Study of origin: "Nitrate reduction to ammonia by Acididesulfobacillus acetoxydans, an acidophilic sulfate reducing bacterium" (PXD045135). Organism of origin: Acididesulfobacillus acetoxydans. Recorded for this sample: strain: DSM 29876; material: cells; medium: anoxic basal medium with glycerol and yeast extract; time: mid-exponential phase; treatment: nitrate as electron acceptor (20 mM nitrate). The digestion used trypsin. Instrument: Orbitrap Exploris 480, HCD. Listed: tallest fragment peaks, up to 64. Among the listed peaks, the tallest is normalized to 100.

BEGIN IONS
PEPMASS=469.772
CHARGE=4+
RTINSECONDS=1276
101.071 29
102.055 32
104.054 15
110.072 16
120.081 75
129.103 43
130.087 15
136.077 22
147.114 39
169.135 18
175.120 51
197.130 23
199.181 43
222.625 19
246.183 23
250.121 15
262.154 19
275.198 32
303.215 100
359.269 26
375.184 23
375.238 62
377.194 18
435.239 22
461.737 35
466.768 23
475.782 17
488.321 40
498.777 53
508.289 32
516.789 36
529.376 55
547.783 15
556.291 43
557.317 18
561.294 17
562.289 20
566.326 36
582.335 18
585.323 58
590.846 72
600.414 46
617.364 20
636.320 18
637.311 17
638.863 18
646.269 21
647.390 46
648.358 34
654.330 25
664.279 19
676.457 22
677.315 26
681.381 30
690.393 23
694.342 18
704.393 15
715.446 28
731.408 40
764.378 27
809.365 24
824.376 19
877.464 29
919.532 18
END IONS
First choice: EKHIPVVEQTDAGLLVK
Confidence: almost certain
Mods: none
Elemental formula: C84H142N22O26
Share of listed intensity explained: 23%
Backbone bonds with an ion: 8 of 16
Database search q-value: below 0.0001
Protein's organism: Acididesulfobacillus acetoxydans
Observed mass: 1875.059 Da
Peak labels: y5 = 529.376, y6 = 600.414, y1-H2O = 129.103, y1 = 147.114, a1 = 102.055, b4 = 508.289, Imm-Q = 101.071, y7 = 715.446, y3 = 359.269, b8(2+) = 466.768, y2 = 246.183, b13-NH3(2+) = 694.342, b3-H2O = 377.194, Imm-H = 110.072, y1-NH3 = 130.087
Probably co-isolated: IIRPPVNEIISR (3+), giving y1 = 175.120, y2 = 262.154, y3 = 375.238, y4 = 488.321, y5 = 617.364, b6 = 676.457, y6 = 731.408